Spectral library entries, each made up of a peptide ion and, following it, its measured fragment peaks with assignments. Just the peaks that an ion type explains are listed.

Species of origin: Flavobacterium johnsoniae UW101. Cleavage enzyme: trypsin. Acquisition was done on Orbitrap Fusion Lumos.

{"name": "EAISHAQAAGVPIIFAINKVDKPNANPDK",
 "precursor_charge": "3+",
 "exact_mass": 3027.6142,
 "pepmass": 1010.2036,
 "ms2": [[183.148, 388, "int. PI-CO"], [201.086, 103, "b2"], [211.143, 431, "int. PI"], [213.086, 76, "int. PD"], [225.097, 208, "int. SH"], [243.144, 112, "int. NK"], [296.134, 96, "int. SHA"], [324.226, 238, "int. PII"], [359.190, 516, "y3"], [397.180, 170, "int. PNAN"], [424.193, 94, "int. SHAQ"], [468.728, 84, "b10++"], [473.233, 114, "y4"], [510.265, 99, "a5"], [518.261, 87, "b11++"], [520.249, 201, "b5-H2O"], [538.259, 197, "b5"], [542.331, 100, "int. PIIFA"], [581.304, 99, "a6"], [591.286, 141, "b6-H2O"], [609.297, 247, "b6"], [658.309, 83, "y6"], [719.344, 128, "b7-H2O"], [737.354, 252, "b7"], [755.364, 589, "y7"], [790.379, 89, "b8-H2O"], [808.393, 196, "b8"], [879.428, 168, "b9"], [883.458, 379, "y8"], [918.441, 107, "b10-H2O"], [936.448, 589, "b10"], [998.482, 191, "y9"], [1007.520, 167, "a11"], [1017.504, 230, "b11-H2O"], [1035.515, 1000, "b11"], [1097.553, 229, "y10"], [1225.636, 90, "y11"], [1227.641, 94, "b13-H2O"], [1245.646, 152, "b13"], [1246.654, 199, "b13 iso1"], [1339.688, 218, "y12"], [1340.690, 262, "y12 iso1"], [1523.813, 92, "y14"], [1524.809, 100, "y14 iso1"], [1670.875, 88, "y15"], [1671.882, 125, "y15 iso1"]]}
Estimated confidence: 99%

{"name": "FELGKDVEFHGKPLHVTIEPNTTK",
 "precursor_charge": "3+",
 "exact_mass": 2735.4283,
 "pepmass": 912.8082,
 "ms2": [[186.123, 334, "int. GK"], [195.087, 95, "int. HG"], [209.138, 107, "int. HV-CO"], [212.102, 166, "int. PN"], [230.149, 63, "y2-H2O"], [237.133, 133, "int. HV"], [248.159, 208, "y2"], [249.122, 779, "a2"], [277.117, 861, "b2"], [285.133, 95, "int. FH"], [295.139, 118, "int. PNT-H2O"], [301.150, 67, "int. GKD"], [313.149, 145, "int. PNT"], [323.181, 188, "int. HGK"], [344.144, 64, "int. DVE"], [348.201, 165, "int. PLH"], [349.206, 237, "y3"], [390.201, 65, "b3"], [414.197, 66, "int. PNTT"], [414.233, 109, "int. LGKD"], [447.269, 125, "int. PLHV"], [463.249, 69, "y4"], [470.249, 65, "int. FHGK"], [542.291, 148, "y5-H2O"], [543.277, 124, "y5-NH3"], [548.317, 83, "int. PLHVT"], [560.301, 1000, "y5"], [570.304, 66, "y10++"], [671.333, 176, "y6-H2O"], [689.343, 178, "y6"], [690.343, 178, "b6"], [789.410, 105, "b7"], [802.425, 127, "y7"], [885.463, 76, "y8-H2O"], [903.473, 499, "y8"], [918.459, 70, "b8"], [1002.539, 315, "y9"], [1024.538, 68, "b18++"], [1065.519, 65, "b9"], [1089.068, 64, "b19++"], [1139.597, 153, "y10"], [1202.577, 93, "b10"], [1332.718, 61, "y12-NH3"], [1349.732, 315, "y12"], [1387.697, 89, "b12"], [1388.708, 125, "b12 iso1"], [1534.850, 86, "y14"]]}
Estimated confidence: 99%

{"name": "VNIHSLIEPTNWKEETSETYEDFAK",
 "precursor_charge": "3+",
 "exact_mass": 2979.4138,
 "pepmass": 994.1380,
 "ms2": [[159.091, 856, "imm W"], [197.091, 157, "b2-NH3"], [200.139, 129, "y2-H2O"], [201.122, 192, "y2-NH3"], [214.118, 984, "b2"], [218.149, 476, "y2"], [225.097, 406, "int. HS"], [237.122, 133, "int. TY-CO"], [251.149, 220, "int. IH"], [265.117, 166, "int. TY"], [295.139, 201, "int. PTN-H2O"], [313.150, 307, "int. PTN"], [315.181, 144, "int. WK"], [320.171, 135, "int. IHS-H2O"], [338.181, 275, "int. IHS"], [365.217, 619, "y3"], [408.138, 187, "int. YED"], [436.265, 451, "a4"], [451.265, 227, "int. IHSL"], [464.260, 578, "b4"], [480.243, 437, "y4"], [499.228, 173, "int. PTNW"], [509.186, 135, "int. TYED"], [523.297, 126, "a5"], [533.281, 296, "b5-H2O"], [551.291, 708, "b5"], [609.285, 340, "y5"], [636.380, 215, "a6"], [646.364, 582, "b6-H2O"], [664.375, 628, "b6"], [749.462, 124, "a7"], [759.448, 119, "b7-H2O"], [772.347, 368, "y6"], [777.458, 658, "b7"], [873.394, 410, "y7"], [885.405, 156, "y22+++"], [888.489, 184, "b8-H2O"], [906.499, 1000, "b8"], [1002.435, 199, "y8"], [1037.960, 216, "y17++"], [1089.467, 431, "y9"], [1190.513, 504, "y10"], [1200.626, 127, "b11-H2O"], [1218.640, 232, "b11"], [1301.547, 146, "y11-H2O"], [1319.556, 480, "y11"], [1404.720, 133, "b12"], [1430.585, 254, "y12-H2O"], [1448.596, 830, "y12"], [1576.688, 318, "y13"]]}
Estimated confidence: 99%

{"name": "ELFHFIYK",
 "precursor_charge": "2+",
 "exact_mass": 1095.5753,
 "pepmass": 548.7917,
 "ms2": [[110.070, 570, "imm H"], [120.080, 883, "imm F"], [129.101, 830, "y1-H2O"], [130.085, 552, "y1-NH3"], [136.074, 516, "imm Y"], [147.111, 943, "y1"], [215.137, 1000, "a2"], [225.122, 117, "b2-H2O"], [233.163, 147, "int. LF-CO"], [243.132, 199, "b2"], [257.138, 314, "int. FH-CO"], [261.159, 97, "int. LF"], [285.132, 760, "int. FH"], [292.164, 148, "y2-H2O"], [310.174, 634, "y2"], [354.195, 250, "y5++"], [398.216, 246, "int. LFH"], [423.258, 155, "y3"], [427.728, 140, "y6++"], [432.200, 548, "int. FHF"], [484.272, 90, "y7++"], [509.246, 462, "b4-H2O"], [527.259, 167, "b4"], [539.784, 201, "prec-H2O++"], [545.282, 218, "int. LFHF"], [570.323, 442, "y4"], [646.329, 176, "a5"], [656.314, 518, "b5-H2O"], [674.325, 361, "b5"], [707.382, 452, "y5"], [769.396, 282, "b6-H2O"], [787.405, 101, "b6"], [854.450, 409, "y6"]]}
Estimated confidence: 99%

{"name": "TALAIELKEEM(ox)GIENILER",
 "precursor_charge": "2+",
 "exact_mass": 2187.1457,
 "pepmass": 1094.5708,
 "ms2": [[157.133, 102, "int. AL-CO"], [173.091, 323, "b2"], [175.118, 258, "y1"], [185.127, 161, "int. AL"], [242.185, 87, "int. LK"], [243.133, 104, "int. IE"], [256.164, 78, "int. ALA"], [268.164, 84, "b3-H2O"], [286.175, 806, "b3"], [304.161, 97, "y2"], [314.170, 137, "int. AIE"], [329.217, 112, "a4"], [339.201, 223, "b4-H2O"], [356.217, 54, "int. IEL"], [357.211, 809, "b4"], [417.244, 123, "y3"], [427.253, 114, "int. LAIE"], [442.301, 91, "a5"], [452.285, 90, "b5-H2O"], [470.295, 174, "b5"], [530.327, 70, "y4"], [571.342, 61, "a6"], [581.326, 194, "b6-H2O"], [599.336, 253, "b6"], [644.369, 295, "y5"], [706.870, 71, "y12-CH4SO++"], [712.420, 54, "b7"], [738.868, 67, "y12++"], [773.411, 196, "y6"], [886.493, 79, "y7"], [943.515, 430, "y8"], [969.554, 108, "b9"], [1026.551, 447, "y9-CH4SO"], [1062.574, 109, "prec-CH4SO++"], [1063.076, 164, "prec-CH4SO++ iso1"], [1090.550, 129, "y9"], [1098.596, 63, "b10"], [1155.593, 504, "y10-CH4SO"], [1219.590, 149, "y10"], [1284.634, 1000, "b12-H2O"], [1330.620, 62, "y11-H2O"], [1348.631, 307, "y11"], [1412.728, 730, "y12-CH4SO"], [1476.724, 195, "y12"], [1525.812, 398, "y13-CH4SO"], [1589.809, 98, "y13"], [1654.851, 478, "y14-CH4SO"], [1718.849, 119, "y14"], [1767.933, 142, "y15-CH4SO"], [1838.970, 75, "y16-CH4SO"]]}
Estimated confidence: 99%